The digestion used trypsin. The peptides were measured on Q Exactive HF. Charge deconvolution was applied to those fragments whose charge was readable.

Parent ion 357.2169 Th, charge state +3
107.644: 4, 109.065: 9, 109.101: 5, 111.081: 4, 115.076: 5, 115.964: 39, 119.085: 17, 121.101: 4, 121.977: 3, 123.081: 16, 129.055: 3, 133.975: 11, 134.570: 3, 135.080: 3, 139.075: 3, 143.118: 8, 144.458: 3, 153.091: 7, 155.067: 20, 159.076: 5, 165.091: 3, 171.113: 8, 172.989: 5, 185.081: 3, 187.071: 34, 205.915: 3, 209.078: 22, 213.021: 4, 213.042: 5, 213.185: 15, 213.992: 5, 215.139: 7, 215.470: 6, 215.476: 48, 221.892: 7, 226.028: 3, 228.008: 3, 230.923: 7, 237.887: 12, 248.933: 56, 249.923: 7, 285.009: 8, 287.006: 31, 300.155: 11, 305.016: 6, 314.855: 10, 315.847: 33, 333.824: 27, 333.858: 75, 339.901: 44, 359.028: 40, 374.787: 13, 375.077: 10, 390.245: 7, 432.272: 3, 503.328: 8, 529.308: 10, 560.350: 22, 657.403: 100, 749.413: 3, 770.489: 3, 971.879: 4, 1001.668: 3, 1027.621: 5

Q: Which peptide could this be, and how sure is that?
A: LGELPGLSRK (0.99)

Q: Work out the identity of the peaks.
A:
* 143.118 = a2
* 171.113 = b2
* 300.155 = b3
* 390.245 = y3
* 503.328 = y4
* 560.350 = y5
* 657.403 = y6
* 749.413 = b8-H2O
* 770.489 = y7

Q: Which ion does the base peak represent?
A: It is y6 at m/z 657.403: the last 6 residues (PGLSRK), charge 1+.